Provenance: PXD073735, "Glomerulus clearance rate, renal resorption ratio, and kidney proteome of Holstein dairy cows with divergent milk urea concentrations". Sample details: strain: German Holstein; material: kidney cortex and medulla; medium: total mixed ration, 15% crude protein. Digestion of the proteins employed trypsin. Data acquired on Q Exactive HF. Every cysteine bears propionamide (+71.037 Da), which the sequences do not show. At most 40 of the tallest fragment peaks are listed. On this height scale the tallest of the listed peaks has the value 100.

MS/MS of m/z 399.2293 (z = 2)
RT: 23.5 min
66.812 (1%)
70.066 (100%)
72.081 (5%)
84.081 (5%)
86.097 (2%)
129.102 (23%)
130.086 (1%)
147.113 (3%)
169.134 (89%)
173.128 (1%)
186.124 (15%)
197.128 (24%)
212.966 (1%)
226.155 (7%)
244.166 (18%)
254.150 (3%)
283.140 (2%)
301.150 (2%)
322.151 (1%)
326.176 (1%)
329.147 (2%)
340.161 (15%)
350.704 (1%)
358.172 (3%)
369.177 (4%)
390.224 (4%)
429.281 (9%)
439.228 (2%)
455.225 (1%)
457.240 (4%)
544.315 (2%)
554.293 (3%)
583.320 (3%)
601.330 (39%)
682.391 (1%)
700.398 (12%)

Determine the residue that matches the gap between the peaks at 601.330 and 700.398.
The step is 99.068; valine (V) has residue mass 99.068 and matches it.

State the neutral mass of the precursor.
796.444 Da; that is (m/z − 1.00728) times 2.

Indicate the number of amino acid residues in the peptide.
Peptide length = 8 residues.

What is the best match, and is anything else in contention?
PVGDGKPK (0.99)

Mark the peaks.
70.066 -> imm(P), 169.134 -> a2, 601.330 -> y6, 197.128 -> b2, 129.102 -> y1-H2O, 244.166 -> y2, 186.124 -> int GK, 700.398 -> y7, 429.281 -> y4, 226.155 -> a3, 84.081 -> imm(K-NH3), 72.081 -> imm(V), 369.177 -> b4, 390.224 -> prec-H2O++, 358.172 -> int GDGK, 583.320 -> y6-H2O, 554.293 -> b6, 254.150 -> b3, 147.113 -> y1, 301.150 -> int DGK, 329.147 -> int VGDG, 682.391 -> y7-H2O, 350.704 -> y7++, 130.086 -> y1-NH3, 326.176 -> b7++

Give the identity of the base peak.
m/z 70.066 = imm(P); the immonium ion of proline.

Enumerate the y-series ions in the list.
y1, y2, y4, y6 and y7.

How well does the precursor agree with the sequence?
The calculated m/z is 399.2294, so the error is -0.3 ppm.